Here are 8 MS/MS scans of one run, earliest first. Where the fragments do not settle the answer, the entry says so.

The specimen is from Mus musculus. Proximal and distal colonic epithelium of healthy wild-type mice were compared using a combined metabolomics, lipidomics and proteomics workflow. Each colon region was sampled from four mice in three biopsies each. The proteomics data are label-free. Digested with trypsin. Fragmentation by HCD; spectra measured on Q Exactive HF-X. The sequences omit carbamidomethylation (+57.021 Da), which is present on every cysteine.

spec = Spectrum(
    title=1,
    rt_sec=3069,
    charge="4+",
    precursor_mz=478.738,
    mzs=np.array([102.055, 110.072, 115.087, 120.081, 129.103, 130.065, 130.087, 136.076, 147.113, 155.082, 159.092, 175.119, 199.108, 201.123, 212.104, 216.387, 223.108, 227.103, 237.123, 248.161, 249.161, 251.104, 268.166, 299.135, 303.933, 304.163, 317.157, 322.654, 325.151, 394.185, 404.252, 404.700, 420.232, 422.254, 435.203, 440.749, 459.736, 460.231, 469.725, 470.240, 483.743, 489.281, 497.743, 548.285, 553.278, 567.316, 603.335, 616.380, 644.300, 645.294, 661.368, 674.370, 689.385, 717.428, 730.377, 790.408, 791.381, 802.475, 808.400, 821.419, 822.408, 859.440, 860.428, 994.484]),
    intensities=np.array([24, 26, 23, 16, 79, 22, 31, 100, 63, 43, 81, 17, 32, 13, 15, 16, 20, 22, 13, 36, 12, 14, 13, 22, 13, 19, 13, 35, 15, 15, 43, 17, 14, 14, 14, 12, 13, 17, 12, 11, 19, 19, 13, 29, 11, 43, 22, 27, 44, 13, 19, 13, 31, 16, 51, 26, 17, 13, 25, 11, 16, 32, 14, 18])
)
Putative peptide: KGVHAEEGWPNS[Dehydrated]AYGVTK
Chance of being right: 0.35
Measured neutral mass: 1910.923 Da
What each peak is: imm. E at 102.055; imm. H at 110.072; y1-H2O at 129.103; y1-NH3 at 130.087; imm. Y at 136.076; y1 at 147.113; imm. W at 159.092; y2 at 248.161; b3-NH3 at 268.166; y4 at 404.252; b8++ at 404.700; b4 at 422.254; y9++ at 459.736; b9++ at 497.743; y5 at 567.316; b8-NH3 at 791.381; b8 at 808.400; y8 at 821.419; b9 at 994.484

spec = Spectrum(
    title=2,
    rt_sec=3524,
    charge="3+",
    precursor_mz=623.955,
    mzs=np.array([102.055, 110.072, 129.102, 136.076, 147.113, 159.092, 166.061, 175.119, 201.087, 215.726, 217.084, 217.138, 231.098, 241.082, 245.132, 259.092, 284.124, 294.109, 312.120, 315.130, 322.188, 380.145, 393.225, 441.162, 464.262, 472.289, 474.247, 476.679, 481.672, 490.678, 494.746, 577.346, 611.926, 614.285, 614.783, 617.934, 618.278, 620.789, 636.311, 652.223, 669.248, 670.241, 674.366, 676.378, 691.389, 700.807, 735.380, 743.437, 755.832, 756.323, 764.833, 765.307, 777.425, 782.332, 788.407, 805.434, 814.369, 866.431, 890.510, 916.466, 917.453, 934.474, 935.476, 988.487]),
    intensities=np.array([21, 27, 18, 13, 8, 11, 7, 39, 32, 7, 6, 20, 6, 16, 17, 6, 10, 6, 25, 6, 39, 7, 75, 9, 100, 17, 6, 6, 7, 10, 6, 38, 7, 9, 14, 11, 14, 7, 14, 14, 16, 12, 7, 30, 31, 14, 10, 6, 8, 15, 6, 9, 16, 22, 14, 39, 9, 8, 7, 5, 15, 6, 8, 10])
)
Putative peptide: [Formyl]-HNNCMASHLTPAVYAR
Chance of being right: 0.40
Measured neutral mass: 1868.843 Da
What each peak is: imm. H at 110.072; imm. Y at 136.076; b1 at 166.061; y1 at 175.119; b8-H2O++ at 481.672; b8++ at 490.678; precursor-NH3+++ at 618.278; y6 at 676.378; y7 at 777.425; y8 at 890.510

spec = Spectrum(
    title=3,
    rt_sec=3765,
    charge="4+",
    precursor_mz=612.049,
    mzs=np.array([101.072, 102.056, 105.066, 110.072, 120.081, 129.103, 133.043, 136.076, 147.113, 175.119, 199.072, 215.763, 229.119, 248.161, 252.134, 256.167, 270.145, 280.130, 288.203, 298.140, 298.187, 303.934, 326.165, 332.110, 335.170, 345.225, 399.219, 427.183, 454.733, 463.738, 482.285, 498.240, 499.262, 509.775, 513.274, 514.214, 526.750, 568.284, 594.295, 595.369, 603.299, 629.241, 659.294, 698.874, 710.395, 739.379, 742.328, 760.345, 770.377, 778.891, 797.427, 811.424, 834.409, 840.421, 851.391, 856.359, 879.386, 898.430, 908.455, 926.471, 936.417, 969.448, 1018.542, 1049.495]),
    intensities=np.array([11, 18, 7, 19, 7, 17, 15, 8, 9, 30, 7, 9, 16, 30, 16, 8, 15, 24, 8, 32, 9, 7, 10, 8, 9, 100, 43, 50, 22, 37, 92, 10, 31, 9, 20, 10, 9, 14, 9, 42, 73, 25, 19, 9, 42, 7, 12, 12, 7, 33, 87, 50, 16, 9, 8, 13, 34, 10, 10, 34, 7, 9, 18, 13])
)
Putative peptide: NRLDCTQCLQHPWLMKDTK at M+1
Chance of being right: 0.90
Protein match: Myosin light chain kinase, smooth muscle (Mylk, Q6PDN3) | Location: 1728-1746 | Measured neutral mass: 2444.167 Da (M+1 peak) | Order taken from the database: N1-D4, L9-H11, P12-D17
What each peak is: imm. Q at 101.072; imm. H at 110.072; y1-H2O at 129.103; imm. C(cam) at 133.043; y1 at 147.113; y2 at 248.161; b4 at 499.262; y8++ at 509.775; b5 at 659.294; y11++ at 698.874; b6-H2O at 742.328; b6 at 760.345; y12-NH3++ at 770.377; y12++ at 778.891; y13-NH3++ at 834.409; y8 at 1018.542

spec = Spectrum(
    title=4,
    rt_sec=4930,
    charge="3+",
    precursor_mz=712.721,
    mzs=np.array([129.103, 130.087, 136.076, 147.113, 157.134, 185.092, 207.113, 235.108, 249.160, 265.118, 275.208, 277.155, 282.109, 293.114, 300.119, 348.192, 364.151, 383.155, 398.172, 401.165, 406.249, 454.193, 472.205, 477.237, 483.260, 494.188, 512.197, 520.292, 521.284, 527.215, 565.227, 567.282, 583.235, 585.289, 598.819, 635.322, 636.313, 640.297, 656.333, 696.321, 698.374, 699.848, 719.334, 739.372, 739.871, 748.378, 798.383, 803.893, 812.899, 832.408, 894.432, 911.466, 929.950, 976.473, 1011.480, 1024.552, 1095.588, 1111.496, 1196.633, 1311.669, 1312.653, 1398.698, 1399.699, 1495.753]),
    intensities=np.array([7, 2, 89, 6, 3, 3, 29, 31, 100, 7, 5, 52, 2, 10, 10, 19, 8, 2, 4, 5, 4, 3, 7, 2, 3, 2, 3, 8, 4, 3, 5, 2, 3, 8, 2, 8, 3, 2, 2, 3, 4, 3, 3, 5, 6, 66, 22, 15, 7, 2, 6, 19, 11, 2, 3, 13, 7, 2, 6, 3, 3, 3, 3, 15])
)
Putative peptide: no peptide assigned
Measured neutral mass: 2135.141 Da

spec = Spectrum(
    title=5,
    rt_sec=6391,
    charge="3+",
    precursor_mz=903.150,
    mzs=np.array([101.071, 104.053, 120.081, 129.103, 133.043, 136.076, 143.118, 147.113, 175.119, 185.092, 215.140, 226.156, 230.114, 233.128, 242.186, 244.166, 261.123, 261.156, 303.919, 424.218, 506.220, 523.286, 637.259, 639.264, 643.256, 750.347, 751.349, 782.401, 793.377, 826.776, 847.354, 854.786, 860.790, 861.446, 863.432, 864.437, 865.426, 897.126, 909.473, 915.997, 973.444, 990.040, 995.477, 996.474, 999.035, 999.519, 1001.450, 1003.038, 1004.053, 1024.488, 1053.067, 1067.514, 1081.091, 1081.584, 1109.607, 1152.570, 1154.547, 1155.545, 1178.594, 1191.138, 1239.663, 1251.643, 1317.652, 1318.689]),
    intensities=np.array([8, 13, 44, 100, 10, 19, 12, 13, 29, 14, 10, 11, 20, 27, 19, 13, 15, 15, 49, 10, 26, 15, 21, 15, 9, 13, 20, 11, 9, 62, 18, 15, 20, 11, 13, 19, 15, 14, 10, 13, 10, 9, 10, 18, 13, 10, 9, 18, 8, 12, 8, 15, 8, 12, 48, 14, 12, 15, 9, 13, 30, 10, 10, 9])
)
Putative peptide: GATPYGGVK[Acetyl]LEDLIVKDGLTDVYNK
Chance of being right: 0.90
Protein match: Acetyl-CoA acetyltransferase, mitochondrial (Acat1, Q8QZT1) | Location: 163-187 | Measured neutral mass: 2706.428 Da | Order taken from the database: G1-T3, G7-V8, K9-L10, E11-I14, G18-D21
What each peak is: a2 at 101.071; y1-H2O at 129.103; imm. Y at 136.076; imm. K(ac) at 143.118; y1 at 147.113; b3 at 230.114; y2 at 261.156; y3 at 424.218; y4 at 523.286; y22+++ at 826.776; y15++ at 861.446; precursor-H2O+++ at 897.126; y8 at 909.473; y17++ at 1003.038; y9 at 1024.488; y19++ at 1081.091; y19++ iso1 at 1081.584; y20++ at 1109.607; y10 at 1152.570; y21++ at 1191.138; y22++ at 1239.663; y11 at 1251.643

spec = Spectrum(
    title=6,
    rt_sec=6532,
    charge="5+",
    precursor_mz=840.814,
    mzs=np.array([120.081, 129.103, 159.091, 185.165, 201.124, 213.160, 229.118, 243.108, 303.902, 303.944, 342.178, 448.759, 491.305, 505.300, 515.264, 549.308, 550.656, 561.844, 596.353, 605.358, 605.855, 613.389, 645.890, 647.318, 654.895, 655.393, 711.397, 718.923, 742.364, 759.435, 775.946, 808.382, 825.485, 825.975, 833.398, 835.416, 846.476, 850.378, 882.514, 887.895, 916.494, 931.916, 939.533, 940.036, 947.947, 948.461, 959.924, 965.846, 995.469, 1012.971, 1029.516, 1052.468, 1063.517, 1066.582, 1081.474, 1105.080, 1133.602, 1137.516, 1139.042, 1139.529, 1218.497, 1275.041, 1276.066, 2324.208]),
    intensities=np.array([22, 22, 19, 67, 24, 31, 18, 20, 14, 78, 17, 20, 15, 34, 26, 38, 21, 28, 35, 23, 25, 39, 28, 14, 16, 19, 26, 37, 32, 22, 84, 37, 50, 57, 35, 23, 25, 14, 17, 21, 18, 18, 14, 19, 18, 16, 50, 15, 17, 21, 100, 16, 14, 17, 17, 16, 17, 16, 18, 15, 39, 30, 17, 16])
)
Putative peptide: RKGAWPSILLSVQNVIDCGNAGSCEGGNDLPVWEYAHK at M+2
Chance of being right: 0.90
Protein match: Cathepsin Z (Ctsz, Q9WUU7) | Location: 111-148 | Measured neutral mass: 4199.034 Da (M+2 peak) | Order taken from the database: R1-I8, C18-G19, G22-S23, C24-L30, P31-V32, E34-K38
What each peak is: y1-H2O at 129.103; imm. W at 159.091; int VI-CO at 185.165; int SI at 201.124; int VI at 213.160; int ID at 229.118; int QN at 243.108; int VQN at 342.178; b8++ at 448.759; b9++ at 505.300; y8++ at 515.264; b15+++ at 550.656; b10++ at 561.844; b11-H2O++ at 596.353; b11++ at 605.358; b11++ iso1 at 605.855; b12-H2O++ at 645.890; y5 at 647.318; b12++ at 654.895; b12++ iso1 at 655.393; b13++ at 718.923; b14++ at 775.946; b15++ at 825.485; y6 at 833.398; y23+++ at 850.378; y15++ at 887.895; b17++ at 939.533; b17++ iso1 at 940.036; y17++ at 959.924; y8 at 1029.516; y19++ at 1052.468; b20++ at 1105.080; y22++ at 1218.497; y23++ at 1275.041

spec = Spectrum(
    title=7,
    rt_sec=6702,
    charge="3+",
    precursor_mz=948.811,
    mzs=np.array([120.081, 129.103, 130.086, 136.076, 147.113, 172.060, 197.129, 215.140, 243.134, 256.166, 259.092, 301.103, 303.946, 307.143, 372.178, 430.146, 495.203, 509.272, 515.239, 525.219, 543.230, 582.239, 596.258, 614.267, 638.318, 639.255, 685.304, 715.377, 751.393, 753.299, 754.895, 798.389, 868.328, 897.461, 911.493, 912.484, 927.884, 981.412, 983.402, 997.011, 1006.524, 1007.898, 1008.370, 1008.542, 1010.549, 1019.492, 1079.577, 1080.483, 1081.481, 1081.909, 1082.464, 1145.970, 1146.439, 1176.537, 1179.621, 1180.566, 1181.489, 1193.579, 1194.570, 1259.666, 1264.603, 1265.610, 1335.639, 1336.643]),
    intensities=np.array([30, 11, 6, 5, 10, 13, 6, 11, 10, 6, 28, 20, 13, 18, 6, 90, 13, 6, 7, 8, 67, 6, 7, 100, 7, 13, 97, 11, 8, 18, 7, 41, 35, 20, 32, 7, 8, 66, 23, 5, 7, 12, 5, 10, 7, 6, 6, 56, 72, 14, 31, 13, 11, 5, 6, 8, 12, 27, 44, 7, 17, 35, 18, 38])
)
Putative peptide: LGEKLTEDDETFLSANASAVLSQFEK at M+2
Chance of being right: 0.55
Measured neutral mass: 2843.411 Da (M+2 peak)
What each peak is: imm. F at 120.081; y1-H2O at 129.103; y1-NH3 at 130.086; y1 at 147.113; y5 at 638.318; y6 at 751.393; y9 at 1008.542; y10 at 1079.577; y24++ at 1336.643

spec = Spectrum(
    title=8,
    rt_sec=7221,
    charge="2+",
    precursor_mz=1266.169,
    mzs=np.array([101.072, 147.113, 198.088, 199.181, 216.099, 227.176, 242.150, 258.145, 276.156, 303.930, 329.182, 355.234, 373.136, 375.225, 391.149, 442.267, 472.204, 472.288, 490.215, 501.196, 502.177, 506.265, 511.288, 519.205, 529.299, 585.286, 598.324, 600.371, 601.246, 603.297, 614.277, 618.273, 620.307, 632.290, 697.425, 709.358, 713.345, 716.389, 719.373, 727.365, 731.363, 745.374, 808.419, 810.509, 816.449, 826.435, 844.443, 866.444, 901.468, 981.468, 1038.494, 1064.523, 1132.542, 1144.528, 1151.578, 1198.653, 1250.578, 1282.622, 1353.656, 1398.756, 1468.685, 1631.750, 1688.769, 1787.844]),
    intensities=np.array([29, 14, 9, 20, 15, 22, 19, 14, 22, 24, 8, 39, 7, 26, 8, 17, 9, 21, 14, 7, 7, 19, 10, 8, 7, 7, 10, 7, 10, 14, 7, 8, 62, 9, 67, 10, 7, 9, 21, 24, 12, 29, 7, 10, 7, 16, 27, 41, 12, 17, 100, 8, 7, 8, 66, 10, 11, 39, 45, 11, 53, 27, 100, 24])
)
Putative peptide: FALQCAVDNISLSWDLPPGLSVK at M+1
Chance of being right: 0.70
Measured neutral mass: 2530.323 Da (M+1 peak)
What each peak is: imm. Q at 101.072; y1 at 147.113; y6 at 600.371; y7 at 697.425; y8 at 810.509; b10 at 1132.542; y11 at 1198.653; y13 at 1398.756